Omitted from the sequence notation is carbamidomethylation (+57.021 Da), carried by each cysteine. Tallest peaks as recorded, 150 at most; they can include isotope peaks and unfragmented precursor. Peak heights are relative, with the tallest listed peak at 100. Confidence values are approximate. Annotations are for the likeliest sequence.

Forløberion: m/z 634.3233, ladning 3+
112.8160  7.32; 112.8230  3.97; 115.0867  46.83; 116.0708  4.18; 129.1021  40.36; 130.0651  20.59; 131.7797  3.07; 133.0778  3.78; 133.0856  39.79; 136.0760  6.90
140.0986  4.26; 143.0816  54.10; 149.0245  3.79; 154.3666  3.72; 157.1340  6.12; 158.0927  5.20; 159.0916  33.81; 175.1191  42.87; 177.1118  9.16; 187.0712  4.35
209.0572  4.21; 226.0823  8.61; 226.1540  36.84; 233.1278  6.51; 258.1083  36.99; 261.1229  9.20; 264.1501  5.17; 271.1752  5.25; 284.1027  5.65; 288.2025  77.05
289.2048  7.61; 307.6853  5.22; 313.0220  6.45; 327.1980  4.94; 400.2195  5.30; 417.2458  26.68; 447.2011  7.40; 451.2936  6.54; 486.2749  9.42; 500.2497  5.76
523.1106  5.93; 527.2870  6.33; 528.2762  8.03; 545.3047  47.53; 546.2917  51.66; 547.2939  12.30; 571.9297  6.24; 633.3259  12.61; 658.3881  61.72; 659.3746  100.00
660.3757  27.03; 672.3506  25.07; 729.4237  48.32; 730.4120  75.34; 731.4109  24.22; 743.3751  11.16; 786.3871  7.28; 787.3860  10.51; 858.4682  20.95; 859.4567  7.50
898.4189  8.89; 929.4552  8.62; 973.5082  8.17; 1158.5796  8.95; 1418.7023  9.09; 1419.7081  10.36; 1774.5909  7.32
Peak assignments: 175.12: y1 +R | 288.20: y2 +L | 417.25: y3 +E | 545.30: y4 +Q | 658.39: y5 +L | 729.42: y6 +A | 858.47: y7 +Q(+0.98) | 1418.70: y11 | 143.08: b2 +AA | 258.11: b3 +D | 743.38: b7 | 929.46: b8 +W | 158.09: y1-NH3 | 271.18: y2-NH3 | 400.22: y3-NH3 | 528.28: y4-NH3 | 264.15: y4-H2O 2+ | 233.13: b5-H2O 2+ | 115.09: a2 | 187.07: int(AD) | 226.15: int(PK) | 261.12: int(PY) | 447.20: int(PYW) | 486.27: int(PKPY) | 672.35: int(PKPYW) | 136.08: immonium Y | 159.09: immonium W | 289.20: y2 isotope | 1419.71: y11 isotope
What it could be:
- AADPKPYWNQ(+0.98)ALQELR (prob. 80%)
- AADPKPYWNQALQ(+0.98)ELR (prob. 15%)
Same sequence; the site is what is uncertain.

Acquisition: Sample from Homo sapiens. Spectra were acquired by HCD fragmentation.